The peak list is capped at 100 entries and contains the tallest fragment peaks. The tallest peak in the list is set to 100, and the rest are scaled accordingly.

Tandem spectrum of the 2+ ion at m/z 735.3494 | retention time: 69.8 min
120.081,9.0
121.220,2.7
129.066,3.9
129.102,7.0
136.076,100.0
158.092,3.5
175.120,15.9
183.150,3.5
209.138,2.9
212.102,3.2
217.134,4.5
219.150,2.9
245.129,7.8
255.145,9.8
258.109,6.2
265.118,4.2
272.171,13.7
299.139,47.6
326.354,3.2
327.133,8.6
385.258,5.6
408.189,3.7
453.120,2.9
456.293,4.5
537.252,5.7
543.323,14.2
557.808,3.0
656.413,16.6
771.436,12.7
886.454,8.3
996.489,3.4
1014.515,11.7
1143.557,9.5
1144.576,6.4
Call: YYEQDDLSALPR, 99%
Modified residues: none; Elemental formula: C65H96N16O23; Monoisotopic mass: 1468.6834 Da; Organism: Proteus mirabilis; Observed mass: 1468.684 Da
Fragment annotation:
- imm. Y, 136.076
- y1-NH3, 158.092
- y1, 175.120
- y2-NH3, 255.145
- int. EQ, 258.109
- y2, 272.171
- a2, 299.139
- b2, 327.133
- y3, 385.258
- y4, 456.293
- y5, 543.323
- y6, 656.413
- y7, 771.436
- y8, 886.454
- y9, 1014.515
- y10, 1143.557

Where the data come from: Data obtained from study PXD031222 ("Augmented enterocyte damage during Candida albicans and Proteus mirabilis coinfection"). Organisms in this study: Candida albicans and Proteus mirabilis HI4320. Conditions of this sample: strain: HI4320; medium: KBM cell culture medium; treatment: none (unconditioned medium); time: 5 h. Proteins were proteolysed with trypsin. Acquisition instrument: Q Exactive HF.